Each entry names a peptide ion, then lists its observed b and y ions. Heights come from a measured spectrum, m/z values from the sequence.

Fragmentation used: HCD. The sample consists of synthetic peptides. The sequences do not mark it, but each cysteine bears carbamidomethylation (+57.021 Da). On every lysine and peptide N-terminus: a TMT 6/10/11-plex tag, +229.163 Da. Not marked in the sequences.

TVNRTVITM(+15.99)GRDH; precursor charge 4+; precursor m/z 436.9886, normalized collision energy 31
156.077 / 282 (y1); 242.617 / 51 (y4++); 316.134 / 26 (y5++); 331.218 / 51 (b1); 350.719 / 128 (b4++); 366.658 / 77 (y6++);
401.243 / 230 (b5++); 423.200 / 51 (y7++); 430.286 / 77 (b2); 450.777 / 999 (b6++); 484.226 / 333 (y4); 507.319 / 666 (b7++);
530.626 / 154 (b12+++); 557.843 / 230 (b8++); 631.262 / 77 (y5); 732.309 / 77 (y6)

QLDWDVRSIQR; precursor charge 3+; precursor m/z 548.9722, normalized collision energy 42
175.119 / 240 (y1); 303.178 / 40 (y2); 330.201 / 20 (y5++); 358.229 / 210 (b1); 379.735 / 999 (y6++); 416.262 / 30 (y3);
437.249 / 10 (y7++); 471.313 / 70 (b2); 503.294 / 170 (y4); 530.288 / 100 (y8++); 571.811 / 20 (b7++); 586.340 / 270 (b3);
615.327 / 20 (b8++); 644.344 / 10 (y10++); 772.419 / 20 (b4); 887.446 / 110 (b5)

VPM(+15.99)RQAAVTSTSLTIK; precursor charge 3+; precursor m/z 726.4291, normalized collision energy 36
329.239 / 879 (b1); 365.218 / 70 (b4++); 376.276 / 999 (y1); 429.247 / 20 (b5++); 464.765 / 30 (b6++); 489.360 / 509 (y2);
500.284 / 80 (b7++); 540.329 / 10 (y8++); 549.818 / 70 (b8++); 573.327 / 10 (b3); 590.407 / 759 (y3); 600.342 / 50 (b9++);
643.858 / 50 (b10++); 694.382 / 70 (b11++); 703.492 / 280 (y4); 737.898 / 110 (b12++); 790.524 / 290 (y5); 794.440 / 50 (b13++);
802.980 / 40 (y13++); 844.964 / 70 (b14++); 891.571 / 140 (y6); 901.506 / 20 (b15++); 925.024 / 110 (y15++); 978.603 / 579 (y7);
1079.651 / 130 (y8); 1178.719 / 30 (y9)

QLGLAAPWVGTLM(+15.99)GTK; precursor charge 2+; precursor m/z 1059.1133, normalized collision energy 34
358.229 / 420 (b1); 376.276 / 200 (y1); 471.313 / 280 (b2); 477.323 / 60 (y2); 528.334 / 250 (b3); 534.345 / 200 (y3);
641.418 / 460 (b4); 667.871 / 40 (y10++); 681.380 / 70 (y4); 712.456 / 729 (b5); 783.493 / 999 (b6); 794.464 / 30 (y5);
880.545 / 20 (b7); 895.512 / 30 (y6); 952.534 / 150 (y7); 1051.602 / 110 (y8); 1066.625 / 90 (b8); 1165.693 / 90 (b9);
1222.715 / 10 (b10); 1237.681 / 20 (y9); 1323.762 / 20 (b11); 1334.734 / 190 (y10); 1405.771 / 50 (y11); 1436.846 / 10 (b12);
1476.808 / 40 (y12); 1589.892 / 10 (y13); 1646.914 / 20 (y14)

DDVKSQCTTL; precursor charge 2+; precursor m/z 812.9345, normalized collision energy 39
132.102 / 20 (y1); 233.150 / 80 (y2); 345.197 / 460 (b1); 460.224 / 999 (b2); 502.295 / 120 (b5++); 559.292 / 230 (b3);
566.324 / 230 (b6++); 646.339 / 180 (b7++); 696.863 / 90 (b8++); 747.387 / 50 (b9++); 916.550 / 30 (b4); 1003.582 / 20 (b5);
1066.576 / 40 (y7); 1131.641 / 20 (b6); 1165.645 / 50 (y8); 1280.672 / 30 (y9)

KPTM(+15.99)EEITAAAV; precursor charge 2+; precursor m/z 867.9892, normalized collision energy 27
189.123 / 20 (y2); 260.160 / 10 (y3); 432.245 / 10 (y5); 587.428 / 80 (b1); 595.828 / 120 (b6++); 652.370 / 240 (b7++);
702.894 / 380 (b8++); 738.413 / 639 (b9++); 773.931 / 999 (b10++); 809.450 / 539 (b11++); 1190.649 / 10 (b6); 1303.733 / 30 (b7);
1404.781 / 10 (b8)

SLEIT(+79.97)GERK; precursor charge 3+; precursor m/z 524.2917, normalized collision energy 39
266.692 / 250 (y2++); 317.202 / 180 (b1); 331.213 / 40 (y3++); 359.724 / 350 (y4++); 376.276 / 430 (y1); 430.286 / 320 (b2);
559.329 / 999 (b3); 661.419 / 20 (y3); 672.413 / 140 (b4); 718.441 / 20 (y4)

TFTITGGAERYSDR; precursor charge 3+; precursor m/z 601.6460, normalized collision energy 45
175.119 / 999 (y1); 290.146 / 50 (y2); 331.218 / 380 (b1); 348.675 / 50 (y5++); 377.178 / 100 (y3); 413.196 / 10 (y6++);
478.286 / 519 (b2); 505.736 / 20 (y9++); 540.241 / 210 (y4); 556.260 / 40 (y10++); 579.334 / 669 (b3); 612.802 / 30 (y11++);
632.348 / 10 (b10++); 663.326 / 40 (y12++); 692.418 / 120 (b4); 736.860 / 40 (y13++); 793.466 / 40 (b5); 814.910 / 30 (b13++);
850.487 / 30 (b6); 907.509 / 70 (b7); 1472.713 / 20 (y13)

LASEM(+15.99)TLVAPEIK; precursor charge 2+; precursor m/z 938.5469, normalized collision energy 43
343.254 / 999 (b1); 376.276 / 939 (y1); 414.291 / 659 (b2); 489.360 / 549 (y2); 501.323 / 440 (b3); 618.402 / 70 (y3);
630.366 / 549 (b4); 715.455 / 939 (y4); 777.401 / 70 (b5); 786.492 / 400 (y5); 878.449 / 60 (b6); 885.561 / 70 (y6);
991.533 / 50 (b7); 998.645 / 130 (y7); 1090.602 / 20 (b8); 1099.692 / 30 (y8)

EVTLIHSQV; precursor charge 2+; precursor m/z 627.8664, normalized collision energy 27
246.145 / 90 (y2); 333.177 / 190 (y3); 359.213 / 30 (b1); 458.281 / 40 (b2); 461.782 / 839 (b6++); 470.236 / 380 (y4);
505.298 / 689 (b7++); 559.329 / 50 (b3); 569.327 / 999 (b8++); 583.320 / 60 (y5); 672.413 / 290 (b4); 696.404 / 20 (y6);
785.497 / 819 (b5); 797.452 / 20 (y7); 896.520 / 20 (y8); 922.556 / 230 (b6); 1009.588 / 90 (b7)

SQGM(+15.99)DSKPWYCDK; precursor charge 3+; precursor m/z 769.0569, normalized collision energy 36
317.202 / 200 (b1); 376.276 / 926 (y1); 445.261 / 109 (b2); 491.303 / 145 (y2); 502.282 / 73 (b3); 549.268 / 109 (y6++);
604.821 / 236 (b7++); 651.333 / 345 (y3); 653.347 / 18 (b8++); 727.897 / 145 (y7++); 771.413 / 890 (y8++); 814.397 / 400 (y4);
827.919 / 36 (b10++); 828.926 / 127 (y9++); 851.377 / 36 (b6); 965.447 / 109 (b12++); 994.984 / 18 (y12++); 1000.476 / 164 (y5);
1097.529 / 999 (y6); 1208.635 / 36 (b7); 1929.888 / 18 (b12)

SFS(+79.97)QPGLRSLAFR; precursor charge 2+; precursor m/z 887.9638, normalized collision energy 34
175.119 / 999 (y1); 317.202 / 330 (b1); 322.187 / 160 (y2); 393.224 / 150 (y3); 464.271 / 420 (b2); 506.309 / 140 (y4);
508.804 / 100 (y9++); 572.833 / 340 (y10++); 593.341 / 270 (y5); 1016.600 / 649 (y9); 1144.659 / 260 (y10)